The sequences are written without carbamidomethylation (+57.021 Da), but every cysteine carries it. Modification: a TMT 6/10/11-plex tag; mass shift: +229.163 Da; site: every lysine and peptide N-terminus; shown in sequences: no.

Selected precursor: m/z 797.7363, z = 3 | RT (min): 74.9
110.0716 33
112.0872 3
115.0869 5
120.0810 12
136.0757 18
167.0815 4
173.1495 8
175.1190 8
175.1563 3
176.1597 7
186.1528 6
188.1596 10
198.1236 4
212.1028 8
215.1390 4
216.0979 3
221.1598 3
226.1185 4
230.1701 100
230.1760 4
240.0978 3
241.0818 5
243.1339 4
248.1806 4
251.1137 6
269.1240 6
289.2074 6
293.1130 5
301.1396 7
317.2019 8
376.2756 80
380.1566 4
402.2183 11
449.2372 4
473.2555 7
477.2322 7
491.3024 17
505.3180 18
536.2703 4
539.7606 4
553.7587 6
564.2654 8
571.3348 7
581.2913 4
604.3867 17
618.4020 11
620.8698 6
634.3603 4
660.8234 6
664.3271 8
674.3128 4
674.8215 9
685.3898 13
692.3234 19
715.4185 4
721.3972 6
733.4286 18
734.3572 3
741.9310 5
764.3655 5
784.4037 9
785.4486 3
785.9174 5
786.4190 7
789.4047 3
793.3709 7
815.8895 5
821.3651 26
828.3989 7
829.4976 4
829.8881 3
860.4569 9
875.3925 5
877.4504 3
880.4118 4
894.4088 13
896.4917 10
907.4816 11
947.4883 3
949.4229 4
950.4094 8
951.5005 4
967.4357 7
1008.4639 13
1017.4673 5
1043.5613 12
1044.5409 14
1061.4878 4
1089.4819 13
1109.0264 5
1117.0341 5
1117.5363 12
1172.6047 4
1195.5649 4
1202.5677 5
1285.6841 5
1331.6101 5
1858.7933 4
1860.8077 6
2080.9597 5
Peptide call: SCSQEERIEFYELDK
Match confidence: confident, 99%
Other contenders: none in contention
PTMs: only the fixed ones; Theoretical neutral mass: 2390.1830 Da; Error: +1.7 ppm; Matched intensity: 57%; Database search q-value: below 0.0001; Protein match: Phosphomannomutase 2 (PMM2, O15305); Measured neutral mass: 2390.187 Da; Stretches of unproven order: none
Annotated peaks:
* 112.0872 = immonium R-NH3
* 120.0810 = immonium F
* 136.0757 = immonium Y
* 215.1390 = internal IE-CO
* 216.0979 = internal SQ
* 230.1701 = tag ion
* 243.1339 = internal IE
* 289.2074 = a1+
* 293.1130 = internal YE
* 317.2019 = b1+
* 376.2756 = y1+
* 449.2372 = a2+
* 477.2322 = b2+
* 491.3024 = y2+
* 536.2703 = a3+
* 553.7587 = b7++
* 564.2654 = b3+
* 604.3867 = y3+
* 664.3271 = a4+
* 674.3128 = b4-H2O+
* 674.8215 = b9++
* 692.3234 = b4+
* 715.4185 = y4-H2O+
* 721.3972 = y9++
* 733.4286 = y4+
* 785.9174 = y10++
* 786.4190 = y10++ isotope
* 793.3709 = a5+
* 821.3651 = b5+
* 829.8881 = b11++
* 894.4088 = b12++
* 896.4917 = y5+
* 950.4094 = b6+
* 1008.4639 = b14++
* 1043.5613 = y6+
* 1089.4819 = b7-NH3+
* 1172.6047 = y7+
* 1202.5677 = b8-NH3+
* 1285.6841 = y8+
* 1331.6101 = b9-NH3+

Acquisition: The biological source of the sample is Homo sapiens. Conditions of this sample: run type: fraction series; material: cells; fraction: 2. The proteins had been digested by trypsin. The fragmentation method was HCD, and the measurements were made on Q Exactive HF.